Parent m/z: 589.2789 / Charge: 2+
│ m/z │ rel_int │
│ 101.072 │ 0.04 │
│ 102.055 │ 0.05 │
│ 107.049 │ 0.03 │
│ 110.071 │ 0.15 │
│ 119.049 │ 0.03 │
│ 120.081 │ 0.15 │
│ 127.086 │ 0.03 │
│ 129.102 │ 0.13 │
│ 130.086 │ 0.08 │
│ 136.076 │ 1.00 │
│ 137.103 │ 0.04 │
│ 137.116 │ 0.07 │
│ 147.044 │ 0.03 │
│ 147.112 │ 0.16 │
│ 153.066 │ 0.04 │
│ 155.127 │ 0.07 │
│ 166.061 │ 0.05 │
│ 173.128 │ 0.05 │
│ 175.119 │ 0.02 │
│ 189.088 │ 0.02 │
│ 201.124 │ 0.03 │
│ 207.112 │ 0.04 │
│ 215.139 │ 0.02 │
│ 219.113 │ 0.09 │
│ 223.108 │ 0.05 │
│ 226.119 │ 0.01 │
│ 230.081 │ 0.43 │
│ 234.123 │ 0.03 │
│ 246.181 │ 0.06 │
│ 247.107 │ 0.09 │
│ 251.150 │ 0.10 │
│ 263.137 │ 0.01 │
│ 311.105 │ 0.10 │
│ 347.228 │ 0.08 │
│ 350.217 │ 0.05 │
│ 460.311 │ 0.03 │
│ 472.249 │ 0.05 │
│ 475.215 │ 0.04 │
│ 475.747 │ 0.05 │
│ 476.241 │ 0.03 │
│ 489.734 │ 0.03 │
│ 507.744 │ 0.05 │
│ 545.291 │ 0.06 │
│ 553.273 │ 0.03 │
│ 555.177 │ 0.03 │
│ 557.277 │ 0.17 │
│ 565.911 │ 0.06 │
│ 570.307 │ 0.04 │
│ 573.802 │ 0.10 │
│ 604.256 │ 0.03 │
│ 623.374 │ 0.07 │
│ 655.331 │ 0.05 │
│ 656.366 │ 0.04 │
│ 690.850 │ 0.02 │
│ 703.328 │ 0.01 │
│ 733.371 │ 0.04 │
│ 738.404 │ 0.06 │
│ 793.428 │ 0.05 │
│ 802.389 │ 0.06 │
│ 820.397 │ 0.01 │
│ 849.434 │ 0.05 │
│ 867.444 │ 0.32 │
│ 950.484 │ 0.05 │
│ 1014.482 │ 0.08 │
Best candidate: YM[Oxidation]EDYLTVK - 0.99
Modifications: oxidation on M2 | Elemental formula: C53H80N10O18S | Theoretical neutral mass: 1176.5373 Da | Share of listed intensity explained: 55% | Bonds covered: 8 of 8
Peak labels:
147.112 y(1)
246.181 y(2)
347.228 y(3)
460.311 y(4)
623.374 y(5)
738.404 y(6)
867.444 y(7)
1014.482 y(8)
507.744 y(8)++
311.105 b(2)
555.177 b(4)
129.102 y(1)-H2O
130.086 y(1)-NH3
849.434 y(7)-H2O
950.484 y(8)-CH4SO
475.747 y(8)-CH4SO++
247.107 b(2)-CH4SO
557.277 precursor-CH4SO++
173.128 int TV-CO
201.124 int TV
215.139 int LT
102.055 imm E
136.076 imm Y

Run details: The sample was sourced from Homo sapiens. Sample conditions: material: prostate tissue (FFPE); method: Super-SILAC spike-in, Q Exactive; extract: whole cell protein extract, FASP, SAX fractionated. Spectra were acquired by HCD fragmentation.